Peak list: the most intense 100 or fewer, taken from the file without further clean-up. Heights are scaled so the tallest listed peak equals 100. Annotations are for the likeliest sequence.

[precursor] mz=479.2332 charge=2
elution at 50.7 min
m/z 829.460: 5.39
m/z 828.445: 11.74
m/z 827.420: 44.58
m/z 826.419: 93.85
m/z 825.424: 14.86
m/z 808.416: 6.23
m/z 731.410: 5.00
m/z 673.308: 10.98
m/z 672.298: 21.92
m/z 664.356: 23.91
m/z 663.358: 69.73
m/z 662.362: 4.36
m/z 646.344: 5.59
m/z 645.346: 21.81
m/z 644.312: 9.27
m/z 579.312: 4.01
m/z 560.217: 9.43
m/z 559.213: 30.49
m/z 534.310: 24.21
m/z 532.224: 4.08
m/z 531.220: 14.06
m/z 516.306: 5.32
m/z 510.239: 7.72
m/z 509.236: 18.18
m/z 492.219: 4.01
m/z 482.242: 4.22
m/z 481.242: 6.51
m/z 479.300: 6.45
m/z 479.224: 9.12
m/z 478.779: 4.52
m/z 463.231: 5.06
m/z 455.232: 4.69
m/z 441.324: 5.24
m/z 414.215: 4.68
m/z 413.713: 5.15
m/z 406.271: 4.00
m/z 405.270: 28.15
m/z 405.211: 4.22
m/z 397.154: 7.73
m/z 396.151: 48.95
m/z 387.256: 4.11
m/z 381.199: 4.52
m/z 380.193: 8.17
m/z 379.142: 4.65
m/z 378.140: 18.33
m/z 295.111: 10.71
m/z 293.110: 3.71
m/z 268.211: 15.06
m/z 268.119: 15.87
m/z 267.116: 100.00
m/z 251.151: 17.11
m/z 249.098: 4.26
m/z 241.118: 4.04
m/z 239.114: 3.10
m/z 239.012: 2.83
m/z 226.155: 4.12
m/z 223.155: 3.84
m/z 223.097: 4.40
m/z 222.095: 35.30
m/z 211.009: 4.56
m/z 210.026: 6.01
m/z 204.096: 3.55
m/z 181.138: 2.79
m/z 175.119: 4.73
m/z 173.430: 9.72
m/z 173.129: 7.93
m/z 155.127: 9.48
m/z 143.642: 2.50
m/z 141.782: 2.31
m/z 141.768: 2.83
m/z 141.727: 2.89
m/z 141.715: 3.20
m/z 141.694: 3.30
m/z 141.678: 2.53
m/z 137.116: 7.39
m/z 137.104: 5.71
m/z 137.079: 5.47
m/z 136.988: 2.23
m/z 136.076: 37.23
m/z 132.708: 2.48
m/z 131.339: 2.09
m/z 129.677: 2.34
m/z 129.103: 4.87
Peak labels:
| m/z | ion |
|---|---|
| 155.13 | y1 +K[+8.0142] |
| 268.21 | y2 +L |
| 405.27 | y3 +H |
| 534.31 | y4 +E |
| 663.36 | y5 +E |
| 826.42 | y6 +Y |
| 413.71 | y6²⁺ |
| 295.11 | b2 +MY |
| 137.12 | y1-H2O |
| 387.26 | y3-H2O |
| 516.31 | y4-H2O |
| 645.35 | y5-H2O |
| 808.42 | y6-H2O |
| 267.12 | a2 |
| 223.16 | internal HL-CO |
| 251.15 | internal HL |
| 378.14 | internal EEH-H2O |
| 380.19 | internal EHL |
| 396.15 | internal EEH |
| 509.24 | internal EEHL |
| 559.21 | internal YEEH |
| 136.08 | imm Y |
| 137.08 | imm Y isotope |
| 268.12 | a2 isotope |
| 379.14 | internal EEH-H2O isotope |
| 381.20 | internal EHL isotope |
| 397.15 | internal EEH isotope |
| 406.27 | y3 isotope |
| 414.22 | y6²⁺ isotope |
| 510.24 | internal EEHL isotope |
| 560.22 | internal YEEH isotope |
| 646.34 | y5-H2O isotope |
| 664.36 | y5 isotope |
| 827.42 | y6 isotope |
Sequences that fit:
* MYEEHLK[+8.0142]: secure
Mods: a heavy SILAC label on K7
Chemical formula: C36[13C]6H64N8[15N]2O13S
Calculated mass: 956.4517 Da
Bonds covered: 6 of 6
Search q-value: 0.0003
Species: Homo sapiens
Residues whose order the peaks leave open: none

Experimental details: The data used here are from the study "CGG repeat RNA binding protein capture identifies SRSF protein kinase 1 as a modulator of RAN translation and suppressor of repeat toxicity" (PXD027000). The sample was taken from Homo sapiens. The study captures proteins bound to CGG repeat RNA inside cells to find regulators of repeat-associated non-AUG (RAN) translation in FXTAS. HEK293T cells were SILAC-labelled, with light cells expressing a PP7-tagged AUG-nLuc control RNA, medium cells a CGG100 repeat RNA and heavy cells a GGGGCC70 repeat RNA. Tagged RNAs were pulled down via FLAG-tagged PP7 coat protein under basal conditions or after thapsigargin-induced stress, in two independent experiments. Triplex SILAC HEK293T, PP7-tagged RNA baits captured with PCP-3xFLAG on M2 FLAG beads; on-bead DTT reduction and trypsin digestion; 50 cm PepMap C18 nano-LC, 180 min gradient; Orbitrap Fusion. Sample details: strain: HEK293T; material: cells; extract: FLAG pull-down of PP7-tagged RNA. enzyme=trypsin. Acquisition details: instrument Orbitrap Fusion, fragmentation HCD.